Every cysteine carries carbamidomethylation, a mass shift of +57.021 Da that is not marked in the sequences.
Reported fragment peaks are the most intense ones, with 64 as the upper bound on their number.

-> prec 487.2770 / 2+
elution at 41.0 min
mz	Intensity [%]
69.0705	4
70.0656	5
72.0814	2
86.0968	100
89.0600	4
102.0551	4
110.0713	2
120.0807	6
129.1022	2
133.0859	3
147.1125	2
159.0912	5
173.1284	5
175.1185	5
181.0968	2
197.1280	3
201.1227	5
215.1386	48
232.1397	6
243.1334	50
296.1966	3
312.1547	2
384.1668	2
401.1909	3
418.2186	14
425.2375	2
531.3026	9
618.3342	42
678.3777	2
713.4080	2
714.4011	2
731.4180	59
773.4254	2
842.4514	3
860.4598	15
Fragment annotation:
ion	m/z
y1	175.1185
y2	232.1397
y3	418.2186
y4	531.3026
y5	618.3342
y6	731.4180
y7	860.4598
b2	243.1334
y3-NH3	401.1909
y6-H2O	713.4080
y7-H2O	842.4514
b4-H2O	425.2375
a2	215.1386
IS-CO internal	173.1284
IS internal	201.1227
immonium L/I	86.0968
immonium E	102.0551
immonium W	159.0912
Shortlist:
- IEISLWGR 0.99
Elemental formula: C45H72N12O12
Monoisotopic mass: 972.5393 Da
Mass error: +0.2 ppm
Matched intensity: 89%
Protein: Vitellogenin domain-containing protein (NEZAVI_LOCUS15020, A0A9P0HSY0)
Taxon: Nezara viridula

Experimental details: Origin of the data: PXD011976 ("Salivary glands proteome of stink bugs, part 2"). The origin of the sample is Nezara viridula. Conditions of this sample: material: salivary glands; sex and stage: mature female; extract: soluble protein extract, trypsin digest. The digestion used trypsin. Instrument = Q Exactive Plus.